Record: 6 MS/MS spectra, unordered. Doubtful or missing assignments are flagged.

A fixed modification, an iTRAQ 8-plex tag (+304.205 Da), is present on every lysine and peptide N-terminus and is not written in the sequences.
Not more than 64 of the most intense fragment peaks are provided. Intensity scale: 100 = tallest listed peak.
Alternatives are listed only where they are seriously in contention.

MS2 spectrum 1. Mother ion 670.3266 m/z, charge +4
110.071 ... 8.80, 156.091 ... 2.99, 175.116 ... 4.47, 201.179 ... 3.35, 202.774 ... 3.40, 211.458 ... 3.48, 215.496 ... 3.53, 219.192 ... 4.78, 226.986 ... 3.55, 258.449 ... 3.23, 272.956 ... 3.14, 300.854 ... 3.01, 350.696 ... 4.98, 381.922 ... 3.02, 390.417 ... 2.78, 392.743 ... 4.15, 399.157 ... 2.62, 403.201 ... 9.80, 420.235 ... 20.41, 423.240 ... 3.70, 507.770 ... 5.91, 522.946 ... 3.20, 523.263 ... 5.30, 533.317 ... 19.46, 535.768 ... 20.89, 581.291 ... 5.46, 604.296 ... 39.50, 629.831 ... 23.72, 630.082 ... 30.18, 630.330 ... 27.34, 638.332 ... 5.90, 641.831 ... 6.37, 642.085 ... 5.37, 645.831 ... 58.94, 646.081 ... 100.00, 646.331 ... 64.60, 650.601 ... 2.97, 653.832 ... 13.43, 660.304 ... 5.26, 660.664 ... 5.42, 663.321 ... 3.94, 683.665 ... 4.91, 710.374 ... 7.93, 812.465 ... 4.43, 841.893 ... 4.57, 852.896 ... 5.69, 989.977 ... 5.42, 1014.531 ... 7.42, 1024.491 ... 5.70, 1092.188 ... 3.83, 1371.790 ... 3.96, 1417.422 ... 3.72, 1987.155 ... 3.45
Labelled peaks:
imm. H 110.071
y(1) 175.116
y(6)++ 350.696
y(11)+++ 403.201
b(1) 420.235
b(2) 533.317
y(10)++ 535.768
y(11)++ 604.296
parent-H3PO4++++ 645.831
parent-H3PO4++++ iso1 646.081
parent-H3PO4++++ iso2 646.331
y(12)++ 653.832
y(13)++ 710.374
b(7)-H3PO4 1014.531
Possible sequences:
* DLPS[Phospho]ISDM[Oxidation]LVHGSPESQGRPR, probability 0.70
* DLPSIS[Phospho]DM[Oxidation]LVHGSPESQGRPR, probability 0.20
These differ only in where the modification sits.

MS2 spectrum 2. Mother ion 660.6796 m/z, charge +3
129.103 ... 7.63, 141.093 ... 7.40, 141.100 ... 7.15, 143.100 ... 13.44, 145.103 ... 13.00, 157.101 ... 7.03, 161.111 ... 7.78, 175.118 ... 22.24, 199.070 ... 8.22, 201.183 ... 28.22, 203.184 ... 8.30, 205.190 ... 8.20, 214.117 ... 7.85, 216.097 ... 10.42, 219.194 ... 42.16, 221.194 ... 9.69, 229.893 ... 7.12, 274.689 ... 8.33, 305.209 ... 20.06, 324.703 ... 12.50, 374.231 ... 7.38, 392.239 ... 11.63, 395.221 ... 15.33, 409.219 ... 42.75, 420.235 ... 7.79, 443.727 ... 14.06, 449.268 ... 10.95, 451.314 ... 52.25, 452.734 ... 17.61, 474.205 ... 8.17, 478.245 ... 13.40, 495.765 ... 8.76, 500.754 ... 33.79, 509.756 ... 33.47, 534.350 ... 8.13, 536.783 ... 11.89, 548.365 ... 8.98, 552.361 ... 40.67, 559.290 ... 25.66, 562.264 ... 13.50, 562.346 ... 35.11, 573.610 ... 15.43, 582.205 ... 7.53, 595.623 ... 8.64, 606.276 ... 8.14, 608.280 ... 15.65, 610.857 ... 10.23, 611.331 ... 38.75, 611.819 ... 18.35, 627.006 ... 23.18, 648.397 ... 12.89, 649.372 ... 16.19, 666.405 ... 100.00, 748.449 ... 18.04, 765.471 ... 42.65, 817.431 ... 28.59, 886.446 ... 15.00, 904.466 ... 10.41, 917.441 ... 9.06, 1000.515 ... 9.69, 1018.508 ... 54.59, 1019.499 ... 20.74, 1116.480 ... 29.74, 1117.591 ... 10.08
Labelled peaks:
internal NV 214.117
internal NT 216.097
tag ion 305.209
y(3)-H2O++ 324.703
y(4)-H2O++ 374.231
b(1) 392.239
y(1) 451.314
a(3) 534.350
y(2) 552.361
b(3) 562.346
y(3)-H2O 648.397
y(3)-NH3 649.372
y(3) 666.405
y(4)-NH3 748.449
y(4) 765.471
b(6)-H3PO4 817.431
b(7)-H3PO4 904.466
b(8)-H3PO4 1018.508
b(8) 1116.480
Possible sequences:
* SGLGS[Phospho]ESNVVNTK, probability 0.98
Calculated monoisotopic mass: 1979.0186 Da
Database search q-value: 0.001

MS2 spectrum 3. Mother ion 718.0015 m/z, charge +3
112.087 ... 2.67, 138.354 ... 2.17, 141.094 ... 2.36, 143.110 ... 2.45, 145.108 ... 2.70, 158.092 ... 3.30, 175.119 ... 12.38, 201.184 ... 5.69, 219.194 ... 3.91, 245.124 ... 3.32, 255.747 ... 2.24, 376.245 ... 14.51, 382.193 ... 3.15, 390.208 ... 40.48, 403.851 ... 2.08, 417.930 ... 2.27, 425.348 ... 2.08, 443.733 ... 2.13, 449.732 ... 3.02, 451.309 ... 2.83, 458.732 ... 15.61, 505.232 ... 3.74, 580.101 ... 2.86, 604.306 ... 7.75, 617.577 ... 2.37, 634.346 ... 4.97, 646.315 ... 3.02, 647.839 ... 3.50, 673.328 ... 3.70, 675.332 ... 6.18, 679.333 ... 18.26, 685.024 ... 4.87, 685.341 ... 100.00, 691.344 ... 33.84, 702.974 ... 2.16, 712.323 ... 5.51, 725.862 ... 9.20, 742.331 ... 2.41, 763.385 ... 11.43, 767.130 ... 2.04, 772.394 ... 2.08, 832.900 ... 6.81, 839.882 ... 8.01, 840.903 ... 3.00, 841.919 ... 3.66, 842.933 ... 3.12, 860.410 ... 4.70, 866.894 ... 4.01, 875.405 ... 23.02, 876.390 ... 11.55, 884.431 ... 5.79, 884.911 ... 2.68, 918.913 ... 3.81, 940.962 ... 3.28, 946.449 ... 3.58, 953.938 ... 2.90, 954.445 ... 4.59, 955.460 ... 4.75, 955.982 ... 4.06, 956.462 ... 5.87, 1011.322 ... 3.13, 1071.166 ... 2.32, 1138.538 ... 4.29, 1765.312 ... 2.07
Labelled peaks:
imm. R-NH3 112.087
y(1)-NH3 158.092
y(1) 175.119
y(2)-NH3 245.124
b(1) 376.245
y(4) 390.208
y(9)-H3PO4++ 458.732
y(5) 505.232
y(6) 604.306
b(4) 634.346
y(12)-H3PO4++ 646.315
b(9)++ 647.839
y(7)-H3PO4 673.328
parent-H3PO4+++ 685.341
b(10)++ 691.344
parent-NH3+++ 712.323
b(11)-H3PO4++ 725.862
b(5) 763.385
b(13)-H3PO4++ 832.900
y(16)-H3PO4++ 839.882
Possible sequences:
* ASGNEIFDRSS[Phospho]VDGASR, probability 0.60
* ASGNEIFDRS[Phospho]SVDGASR, probability 0.35
These differ only in where the modification sits.

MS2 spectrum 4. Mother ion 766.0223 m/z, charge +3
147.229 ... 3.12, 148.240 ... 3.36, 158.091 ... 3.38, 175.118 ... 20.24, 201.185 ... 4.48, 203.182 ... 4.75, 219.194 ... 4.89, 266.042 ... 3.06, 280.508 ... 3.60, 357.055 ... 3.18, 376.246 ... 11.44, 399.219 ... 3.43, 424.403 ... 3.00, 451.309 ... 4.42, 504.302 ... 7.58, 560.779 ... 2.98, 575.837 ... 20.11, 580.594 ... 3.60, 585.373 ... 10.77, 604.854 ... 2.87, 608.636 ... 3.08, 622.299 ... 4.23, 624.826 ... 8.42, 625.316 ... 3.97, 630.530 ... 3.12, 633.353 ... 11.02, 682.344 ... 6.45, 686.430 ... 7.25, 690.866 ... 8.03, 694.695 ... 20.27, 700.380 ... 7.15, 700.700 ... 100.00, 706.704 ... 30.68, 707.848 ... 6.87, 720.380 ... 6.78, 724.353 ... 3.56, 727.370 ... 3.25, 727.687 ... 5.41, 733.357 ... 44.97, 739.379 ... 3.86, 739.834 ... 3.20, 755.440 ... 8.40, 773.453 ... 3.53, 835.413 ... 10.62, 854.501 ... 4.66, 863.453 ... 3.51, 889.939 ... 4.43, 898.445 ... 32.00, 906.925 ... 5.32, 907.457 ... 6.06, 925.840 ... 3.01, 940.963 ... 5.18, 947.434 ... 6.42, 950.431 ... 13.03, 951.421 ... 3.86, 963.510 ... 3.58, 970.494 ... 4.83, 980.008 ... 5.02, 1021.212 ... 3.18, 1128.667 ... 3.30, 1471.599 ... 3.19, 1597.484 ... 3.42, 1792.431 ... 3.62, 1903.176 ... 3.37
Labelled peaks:
y(1)-NH3 158.091
y(1) 175.118
b(1) 376.246
b(2) 504.302
y(5) 585.373
y(11)-H3PO4++ 624.826
y(12)-H3PO4++ 682.344
b(4) 720.380
parent-H3PO4+++ 733.357
y(7)-H3PO4 755.440
b(5) 835.413
y(8)-H3PO4 854.501
b(6) 950.431
Possible sequences:
* AQTDDDAS[Phospho]RVST[Phospho]PSLLR, probability 0.70
* AQTDDDAS[Phospho]RVS[Phospho]TPSLLR, probability 0.30
These differ only in where the modification sits.

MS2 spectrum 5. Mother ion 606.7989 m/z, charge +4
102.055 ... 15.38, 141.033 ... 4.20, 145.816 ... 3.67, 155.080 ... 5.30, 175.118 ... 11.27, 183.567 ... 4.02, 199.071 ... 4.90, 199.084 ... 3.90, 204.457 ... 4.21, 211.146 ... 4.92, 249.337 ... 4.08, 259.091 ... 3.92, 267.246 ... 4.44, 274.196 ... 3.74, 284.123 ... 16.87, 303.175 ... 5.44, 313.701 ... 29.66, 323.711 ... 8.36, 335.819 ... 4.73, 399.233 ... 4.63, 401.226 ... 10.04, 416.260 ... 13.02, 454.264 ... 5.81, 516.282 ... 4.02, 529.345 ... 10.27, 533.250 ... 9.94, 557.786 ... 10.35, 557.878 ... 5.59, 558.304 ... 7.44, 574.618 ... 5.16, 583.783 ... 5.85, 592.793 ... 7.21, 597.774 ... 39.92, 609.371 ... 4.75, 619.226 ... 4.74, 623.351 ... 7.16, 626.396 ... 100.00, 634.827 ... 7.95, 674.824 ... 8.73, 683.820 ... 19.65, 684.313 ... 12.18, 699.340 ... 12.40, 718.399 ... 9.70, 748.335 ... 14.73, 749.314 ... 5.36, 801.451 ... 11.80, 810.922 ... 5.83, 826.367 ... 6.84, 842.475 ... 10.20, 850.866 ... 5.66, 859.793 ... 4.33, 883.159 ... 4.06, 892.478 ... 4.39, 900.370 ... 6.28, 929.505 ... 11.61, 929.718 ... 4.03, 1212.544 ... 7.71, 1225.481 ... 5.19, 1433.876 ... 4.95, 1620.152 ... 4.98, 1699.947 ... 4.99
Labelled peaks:
imm. E 102.055
internal PG 155.080
y(1) 175.118
internal EPG 284.123
y(2) 303.175
y(5)++ 313.701
y(3)-NH3 399.233
b(5)-H3PO4++ 401.226
y(3) 416.260
y(4) 529.345
b(7)-H2O++ 533.250
b(8)-H3PO4++ 557.786
b(8)-H2O++ 597.774
y(5)-NH3 609.371
y(5) 626.396
b(10)-H3PO4++ 634.827
b(10)-H2O++ 674.824
b(10)++ 683.820
b(11)-H3PO4++ 699.340
b(11)++ 748.335
b(5)-H3PO4 801.451
b(13)-H2O++ 826.367
y(7) 842.475
y(8) 929.505
b(8) 1212.544
Possible sequences:
* SRPSS[Phospho]PSEPGESSEPLLQR, probability 0.70
* S[Phospho]RPSSPSEPGESSEPLLQR, probability 0.15
* SRPS[Phospho]SPSEPGESSEPLLQR, probability 0.15
These differ only in where the modification sits.

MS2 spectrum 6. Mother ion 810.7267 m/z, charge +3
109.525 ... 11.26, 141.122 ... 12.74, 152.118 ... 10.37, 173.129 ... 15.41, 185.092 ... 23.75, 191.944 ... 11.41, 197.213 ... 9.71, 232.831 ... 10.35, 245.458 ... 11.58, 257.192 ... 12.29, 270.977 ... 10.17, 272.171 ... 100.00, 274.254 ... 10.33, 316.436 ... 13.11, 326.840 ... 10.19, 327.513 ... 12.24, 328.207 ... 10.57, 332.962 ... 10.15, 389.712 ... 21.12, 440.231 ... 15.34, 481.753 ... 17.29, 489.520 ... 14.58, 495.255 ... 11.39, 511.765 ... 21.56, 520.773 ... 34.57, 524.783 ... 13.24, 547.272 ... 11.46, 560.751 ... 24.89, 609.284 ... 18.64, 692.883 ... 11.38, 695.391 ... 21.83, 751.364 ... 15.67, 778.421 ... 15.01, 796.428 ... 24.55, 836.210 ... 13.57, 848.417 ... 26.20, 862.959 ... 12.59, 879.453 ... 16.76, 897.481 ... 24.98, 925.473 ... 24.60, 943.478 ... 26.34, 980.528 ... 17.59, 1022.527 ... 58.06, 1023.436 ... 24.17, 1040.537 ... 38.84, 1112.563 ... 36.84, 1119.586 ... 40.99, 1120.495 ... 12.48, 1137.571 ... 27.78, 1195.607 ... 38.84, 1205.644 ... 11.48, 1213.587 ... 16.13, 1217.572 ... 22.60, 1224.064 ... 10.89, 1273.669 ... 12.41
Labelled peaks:
internal PS 185.092
y(2) 272.171
y(10)-H3PO4++ 511.765
y(10)++ 560.751
y(11)++ 609.284
b(4) 695.391
b(5)-H2O 778.421
b(5) 796.428
b(6)-H2O 879.453
b(6) 897.481
y(9)-H3PO4 925.473
b(7)-H2O 980.528
y(10)-H3PO4 1022.527
y(9) 1023.436
b(8) 1112.563
y(11)-H3PO4 1119.586
y(10) 1120.495
b(9)-H2O 1195.607
y(11) 1217.572
Possible sequences:
* STTTTTTNTPPPSVTEGT[Phospho]PR, probability 0.65
* STTTTTTNTPPPSVT[Phospho]EGTPR, probability 0.15
* STTTTTTNTPPPS[Phospho]VTEGTPR, probability 0.05
These differ only in where the modification sits.

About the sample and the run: Derived from Phaeodactylum tricornutum. Proteins were proteolysed with trypsin. Instrument for these spectra: LTQ Orbitrap Velos.